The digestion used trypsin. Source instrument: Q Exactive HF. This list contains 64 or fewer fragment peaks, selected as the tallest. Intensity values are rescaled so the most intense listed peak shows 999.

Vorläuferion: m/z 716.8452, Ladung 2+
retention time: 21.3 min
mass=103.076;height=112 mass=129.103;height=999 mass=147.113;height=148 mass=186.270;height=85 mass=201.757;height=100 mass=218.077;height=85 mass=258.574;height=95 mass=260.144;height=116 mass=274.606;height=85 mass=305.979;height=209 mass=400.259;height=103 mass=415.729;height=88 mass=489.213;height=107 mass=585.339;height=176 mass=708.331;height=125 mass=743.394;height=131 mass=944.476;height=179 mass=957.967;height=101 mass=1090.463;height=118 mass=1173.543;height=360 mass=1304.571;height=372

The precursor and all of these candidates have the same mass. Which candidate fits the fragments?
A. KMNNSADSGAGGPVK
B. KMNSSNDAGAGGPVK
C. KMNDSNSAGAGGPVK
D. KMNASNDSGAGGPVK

Choose C, KMNDSNSAGAGGPVK. The b and y ions that match come to 7 for A, 7 for B, 10 for C and 7 for D.

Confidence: 0.99
Fragment annotation: y_1-H2O 129.103, y_1 147.113, b_2 260.144, y_4 400.259, b_4 489.213, y_7 585.339, parent-NH3 2+ 708.331, y_9 743.394, y_11 944.476, b_12 1090.463, y_13 1173.543, y_14 1304.571